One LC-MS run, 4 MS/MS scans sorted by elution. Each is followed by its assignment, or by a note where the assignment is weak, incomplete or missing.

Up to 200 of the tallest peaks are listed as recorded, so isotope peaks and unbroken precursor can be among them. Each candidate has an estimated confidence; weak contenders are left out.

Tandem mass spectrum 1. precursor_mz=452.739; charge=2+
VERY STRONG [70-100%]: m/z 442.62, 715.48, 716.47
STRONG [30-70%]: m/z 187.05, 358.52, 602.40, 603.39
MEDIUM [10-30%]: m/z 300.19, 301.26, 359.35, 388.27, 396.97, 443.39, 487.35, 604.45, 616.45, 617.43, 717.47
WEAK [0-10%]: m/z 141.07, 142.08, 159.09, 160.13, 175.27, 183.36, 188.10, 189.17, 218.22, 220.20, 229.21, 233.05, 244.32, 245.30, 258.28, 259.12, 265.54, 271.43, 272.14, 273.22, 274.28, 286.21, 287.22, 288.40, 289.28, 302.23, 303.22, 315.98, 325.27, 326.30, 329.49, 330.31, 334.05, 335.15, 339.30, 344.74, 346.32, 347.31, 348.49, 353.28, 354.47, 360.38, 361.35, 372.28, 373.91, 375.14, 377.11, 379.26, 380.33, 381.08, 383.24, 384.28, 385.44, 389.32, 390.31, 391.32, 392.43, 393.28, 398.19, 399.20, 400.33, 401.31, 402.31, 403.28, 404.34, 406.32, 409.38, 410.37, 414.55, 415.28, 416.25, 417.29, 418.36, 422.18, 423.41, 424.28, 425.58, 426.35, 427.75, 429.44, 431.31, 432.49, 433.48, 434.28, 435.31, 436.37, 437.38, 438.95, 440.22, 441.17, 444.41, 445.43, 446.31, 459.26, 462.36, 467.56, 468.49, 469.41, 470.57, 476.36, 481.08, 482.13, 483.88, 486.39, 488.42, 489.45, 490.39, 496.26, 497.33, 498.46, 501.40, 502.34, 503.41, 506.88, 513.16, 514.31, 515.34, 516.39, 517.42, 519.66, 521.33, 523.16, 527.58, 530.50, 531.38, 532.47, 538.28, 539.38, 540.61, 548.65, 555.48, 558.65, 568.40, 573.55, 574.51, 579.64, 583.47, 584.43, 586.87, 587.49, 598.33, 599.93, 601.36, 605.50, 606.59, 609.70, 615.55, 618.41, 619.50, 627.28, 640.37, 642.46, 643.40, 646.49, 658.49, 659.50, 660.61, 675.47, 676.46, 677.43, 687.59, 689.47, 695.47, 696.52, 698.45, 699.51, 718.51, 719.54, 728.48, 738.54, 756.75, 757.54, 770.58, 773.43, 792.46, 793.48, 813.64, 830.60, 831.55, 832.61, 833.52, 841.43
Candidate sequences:
  VSTEAELR: weak, 40%
  WDSLVQR picked at isotope +1: very weak, 10%
  something else: weak, 50%
Fragment ions, taking the likeliest candidate:
b2: 187.05
y5 or b6: 617.43

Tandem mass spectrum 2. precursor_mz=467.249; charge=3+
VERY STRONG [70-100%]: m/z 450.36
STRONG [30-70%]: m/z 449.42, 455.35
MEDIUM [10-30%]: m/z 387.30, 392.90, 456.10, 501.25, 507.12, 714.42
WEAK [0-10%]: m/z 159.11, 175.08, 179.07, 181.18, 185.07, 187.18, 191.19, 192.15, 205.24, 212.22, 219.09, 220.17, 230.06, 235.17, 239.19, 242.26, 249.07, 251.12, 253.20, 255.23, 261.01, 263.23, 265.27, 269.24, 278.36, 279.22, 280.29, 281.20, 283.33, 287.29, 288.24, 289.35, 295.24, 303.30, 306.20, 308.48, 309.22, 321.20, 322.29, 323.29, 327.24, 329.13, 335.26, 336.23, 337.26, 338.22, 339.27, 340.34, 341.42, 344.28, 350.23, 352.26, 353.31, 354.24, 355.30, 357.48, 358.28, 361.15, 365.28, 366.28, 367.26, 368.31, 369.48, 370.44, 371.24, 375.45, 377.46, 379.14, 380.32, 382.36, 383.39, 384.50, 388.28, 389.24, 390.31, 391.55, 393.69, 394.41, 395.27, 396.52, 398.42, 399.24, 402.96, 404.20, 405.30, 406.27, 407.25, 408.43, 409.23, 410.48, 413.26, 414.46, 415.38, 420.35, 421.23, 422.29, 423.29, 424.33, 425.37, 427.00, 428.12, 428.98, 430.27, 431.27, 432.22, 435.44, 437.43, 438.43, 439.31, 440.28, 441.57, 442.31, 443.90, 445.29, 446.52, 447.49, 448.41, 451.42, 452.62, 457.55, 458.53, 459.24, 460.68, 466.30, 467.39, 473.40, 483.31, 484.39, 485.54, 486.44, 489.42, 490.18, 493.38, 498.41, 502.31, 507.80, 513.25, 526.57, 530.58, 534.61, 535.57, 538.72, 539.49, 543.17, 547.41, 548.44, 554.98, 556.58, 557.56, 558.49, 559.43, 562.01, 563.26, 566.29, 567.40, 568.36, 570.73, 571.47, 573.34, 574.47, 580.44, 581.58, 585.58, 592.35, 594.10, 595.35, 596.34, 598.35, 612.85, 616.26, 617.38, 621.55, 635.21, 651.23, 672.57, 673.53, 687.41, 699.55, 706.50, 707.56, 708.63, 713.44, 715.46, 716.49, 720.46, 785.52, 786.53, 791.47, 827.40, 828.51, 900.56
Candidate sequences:
  GTTQIDPNWVIR: very strong, 99%
Elemental formula: C62H98N18O19
Cleavages seen: 6 of 11
Fragment ions:
y2: 288.24
y3: 387.30
y6^2: 392.90
y7^2: 450.36
b5-H2O: 483.31
b5: 501.25
b5 M+1: 502.31
y8^2 or b9^2: 507.12
y4: 573.34
y4 M+1: 574.47
b6: 616.26
b6 M+1: 617.38
b7: 713.44

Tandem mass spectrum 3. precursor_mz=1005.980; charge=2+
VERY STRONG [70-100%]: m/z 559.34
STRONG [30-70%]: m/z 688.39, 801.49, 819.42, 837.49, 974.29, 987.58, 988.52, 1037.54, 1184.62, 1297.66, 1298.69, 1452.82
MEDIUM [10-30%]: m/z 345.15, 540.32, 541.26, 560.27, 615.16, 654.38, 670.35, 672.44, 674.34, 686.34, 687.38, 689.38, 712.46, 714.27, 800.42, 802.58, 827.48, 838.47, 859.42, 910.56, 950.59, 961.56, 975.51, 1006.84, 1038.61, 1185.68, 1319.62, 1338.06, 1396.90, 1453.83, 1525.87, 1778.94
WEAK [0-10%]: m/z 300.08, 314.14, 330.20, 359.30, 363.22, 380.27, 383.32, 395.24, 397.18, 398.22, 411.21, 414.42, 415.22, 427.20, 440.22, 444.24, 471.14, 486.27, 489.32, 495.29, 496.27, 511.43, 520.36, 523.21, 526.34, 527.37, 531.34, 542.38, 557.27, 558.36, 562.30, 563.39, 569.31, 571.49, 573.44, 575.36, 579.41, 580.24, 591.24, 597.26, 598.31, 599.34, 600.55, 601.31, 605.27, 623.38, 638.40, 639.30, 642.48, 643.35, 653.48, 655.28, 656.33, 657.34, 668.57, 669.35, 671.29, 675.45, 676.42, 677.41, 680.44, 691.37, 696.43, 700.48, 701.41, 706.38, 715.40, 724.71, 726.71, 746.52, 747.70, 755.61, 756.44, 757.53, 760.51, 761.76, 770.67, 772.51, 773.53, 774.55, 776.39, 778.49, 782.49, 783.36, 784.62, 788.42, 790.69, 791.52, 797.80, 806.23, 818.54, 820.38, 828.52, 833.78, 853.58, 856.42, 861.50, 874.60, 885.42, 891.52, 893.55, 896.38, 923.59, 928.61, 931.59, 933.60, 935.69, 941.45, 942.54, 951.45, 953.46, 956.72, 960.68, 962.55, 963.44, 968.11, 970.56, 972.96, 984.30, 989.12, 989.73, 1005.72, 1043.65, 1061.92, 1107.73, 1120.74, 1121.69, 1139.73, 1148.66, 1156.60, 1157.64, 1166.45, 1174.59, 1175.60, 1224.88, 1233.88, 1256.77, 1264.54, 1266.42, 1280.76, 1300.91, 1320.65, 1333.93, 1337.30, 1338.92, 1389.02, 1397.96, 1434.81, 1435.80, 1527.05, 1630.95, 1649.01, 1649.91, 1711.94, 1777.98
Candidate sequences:
  IGEDAEVLM[Oxidation]SLYDPVESK: very strong, 99%
Elemental formula: C87H139N19O33S
Cleavages seen: 13 of 17
Fragment ions:
y3-H2O: 345.15
y3: 363.22
b4-H2O: 397.18
b4: 415.22
b5: 486.27
y5: 559.34
y5 M+1: 560.27
b6-H2O: 597.26
y6-H2O: 656.33
y6: 674.34
y6 M+1: 675.45
a7: 686.34
b7-H2O: 696.43
b7: 714.27
y7-H2O: 819.42
b8: 827.48
b8 M+1: 828.52
y7: 837.49
y7 M+1: 838.47
y8: 950.59
y8 M+1: 951.45
y9: 1037.54
y9 M+1: 1038.61
b11-H2O: 1156.60
b11-H2O M+1: 1157.64
b11: 1174.59
b11 M+1: 1175.60
y10: 1184.62
y10 M+1: 1185.68
y11: 1297.66
y11 M+1: 1298.69
b12-H2O: 1319.62
b12-H2O M+1: 1320.65
y12: 1396.90
y12 M+1: 1397.96
b13: 1452.82
b13 M+1: 1453.83
y13: 1525.87
y13 M+1: 1527.05
y15: 1711.94
b16: 1777.98
b16 M+1: 1778.94

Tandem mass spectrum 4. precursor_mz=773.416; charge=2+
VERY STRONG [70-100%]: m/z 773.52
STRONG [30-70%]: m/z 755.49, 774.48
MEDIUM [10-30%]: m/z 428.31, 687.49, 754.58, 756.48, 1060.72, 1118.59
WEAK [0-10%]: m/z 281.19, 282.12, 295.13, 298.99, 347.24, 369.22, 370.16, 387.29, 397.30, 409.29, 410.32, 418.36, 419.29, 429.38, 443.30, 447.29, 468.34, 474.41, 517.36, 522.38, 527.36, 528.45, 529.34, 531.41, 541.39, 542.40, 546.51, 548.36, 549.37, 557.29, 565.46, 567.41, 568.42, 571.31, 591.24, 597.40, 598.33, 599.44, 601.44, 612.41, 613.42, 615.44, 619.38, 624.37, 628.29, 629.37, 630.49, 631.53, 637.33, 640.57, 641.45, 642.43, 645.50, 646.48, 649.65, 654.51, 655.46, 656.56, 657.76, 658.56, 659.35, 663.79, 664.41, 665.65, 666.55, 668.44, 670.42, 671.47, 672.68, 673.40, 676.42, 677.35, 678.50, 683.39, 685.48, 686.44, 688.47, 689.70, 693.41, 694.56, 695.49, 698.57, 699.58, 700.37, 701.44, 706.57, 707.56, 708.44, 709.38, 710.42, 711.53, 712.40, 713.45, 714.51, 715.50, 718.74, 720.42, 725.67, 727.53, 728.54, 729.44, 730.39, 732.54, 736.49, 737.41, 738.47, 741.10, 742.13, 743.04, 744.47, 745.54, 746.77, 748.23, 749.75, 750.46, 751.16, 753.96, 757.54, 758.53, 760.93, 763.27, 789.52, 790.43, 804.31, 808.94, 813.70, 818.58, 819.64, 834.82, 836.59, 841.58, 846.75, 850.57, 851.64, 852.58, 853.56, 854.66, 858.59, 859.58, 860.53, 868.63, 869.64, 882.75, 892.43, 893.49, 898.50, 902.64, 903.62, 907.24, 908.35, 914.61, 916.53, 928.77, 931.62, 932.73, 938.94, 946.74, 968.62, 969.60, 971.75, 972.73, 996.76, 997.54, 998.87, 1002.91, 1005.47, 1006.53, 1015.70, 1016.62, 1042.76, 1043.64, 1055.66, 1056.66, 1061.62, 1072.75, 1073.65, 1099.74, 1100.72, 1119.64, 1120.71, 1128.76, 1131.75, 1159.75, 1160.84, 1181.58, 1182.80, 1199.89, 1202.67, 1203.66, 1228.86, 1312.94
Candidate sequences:
  EAGEVELMGVLALSK: strong, 90%
Elemental formula: C67H116N16O23S
Cleavages seen: 9 of 14
Fragment ions:
y3: 347.24
b4-H2O: 369.22
b4: 387.29
y4: 418.36
y5: 531.41
y6: 630.49
y6 M+1: 631.53
y7: 687.49
y7 M+1: 688.47
b7-H2O: 710.42
b7-H2O M+1: 711.53
b7: 728.54
y8: 818.58
y8 M+1: 819.64
b8: 859.58
b8 M+1: 860.53
b9-H2O: 898.50
b9: 916.53
y9: 931.62
y9 M+1: 932.73
b10-H2O: 997.54
y10: 1060.72
y10 M+1: 1061.62
y11: 1159.75

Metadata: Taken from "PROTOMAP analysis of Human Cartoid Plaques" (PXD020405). The sample comes from Homo sapiens. The study compares the proteome of ruptured (ulcerated) regions of human carotid atherosclerotic plaques with stable plaque tissue from the same specimens, using the PROTOMAP approach. Conditions of this sample: material: carotid atherosclerotic plaque tissue; clinical group: carotid atherosclerosis; method: SDS-PAGE in-gel tryptic digest, label-free LC-MS/MS; fraction: gel band 2. Proteins were digested with trypsin. Fragmentation | CID. Fragment masses are of low resolution, good to about 0.5 m/z.